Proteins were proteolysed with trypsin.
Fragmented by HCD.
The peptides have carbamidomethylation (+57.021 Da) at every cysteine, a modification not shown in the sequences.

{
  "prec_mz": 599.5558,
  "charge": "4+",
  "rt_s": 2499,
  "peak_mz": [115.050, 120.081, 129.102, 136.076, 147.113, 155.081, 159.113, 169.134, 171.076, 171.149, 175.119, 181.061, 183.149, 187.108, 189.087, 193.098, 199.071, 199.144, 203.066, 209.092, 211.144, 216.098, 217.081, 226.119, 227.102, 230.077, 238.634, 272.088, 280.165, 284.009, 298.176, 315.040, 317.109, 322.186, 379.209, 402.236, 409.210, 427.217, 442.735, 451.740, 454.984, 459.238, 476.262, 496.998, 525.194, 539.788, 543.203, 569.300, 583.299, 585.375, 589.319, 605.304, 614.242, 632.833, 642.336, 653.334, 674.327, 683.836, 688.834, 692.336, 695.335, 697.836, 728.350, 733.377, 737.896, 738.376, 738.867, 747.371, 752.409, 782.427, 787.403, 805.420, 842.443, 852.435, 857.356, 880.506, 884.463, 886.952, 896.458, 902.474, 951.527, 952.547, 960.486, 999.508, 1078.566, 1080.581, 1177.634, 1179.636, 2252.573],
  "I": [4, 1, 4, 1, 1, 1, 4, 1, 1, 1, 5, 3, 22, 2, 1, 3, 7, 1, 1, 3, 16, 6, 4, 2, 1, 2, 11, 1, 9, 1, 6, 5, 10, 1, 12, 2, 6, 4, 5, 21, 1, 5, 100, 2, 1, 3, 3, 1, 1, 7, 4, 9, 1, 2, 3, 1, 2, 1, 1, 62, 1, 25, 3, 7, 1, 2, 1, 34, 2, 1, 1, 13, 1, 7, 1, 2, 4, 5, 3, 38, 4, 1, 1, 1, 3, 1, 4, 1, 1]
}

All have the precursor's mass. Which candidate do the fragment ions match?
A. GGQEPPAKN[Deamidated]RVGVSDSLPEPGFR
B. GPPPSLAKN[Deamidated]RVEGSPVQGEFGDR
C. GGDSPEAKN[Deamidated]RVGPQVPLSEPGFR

Option C.

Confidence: strong
Alternative assignments: GGDSPEAKNRVGPQ[Deamidated]VPLSEPGFR - very weak
Fragment annotation for the leading candidate:
y1	175.119
y2	322.186
y3	379.209
y4	476.262
y4^2	238.634
y5	605.304
y6	692.336
y7	805.420
y8	902.474
y8^2	451.740
y12^2	642.336
b2	115.050
b3	230.077
b4	317.109
b6	543.203
b7	614.242
b9	857.356
b14^2	697.836
b15^2	747.371
b17^2	852.435
y4-NH3	459.238
y6-H2O	674.327
y7-H2O	787.403
y8-H2O	884.463
y8-H2O^2	442.735
b6-H2O	525.194
b14-H2O^2	688.834
b18-H2O^2	886.952
GP internal	155.081
PL-CO internal	183.149
SE-CO internal	189.087
SE-H2O internal	199.071
DS internal	203.066
PE-H2O internal	209.092
PL internal	211.144
SE internal	217.081
PQ internal	226.119
PE internal	227.102
PLS-H2O internal	280.165
PLS internal	298.176
PLSE internal	427.217
immonium F	120.081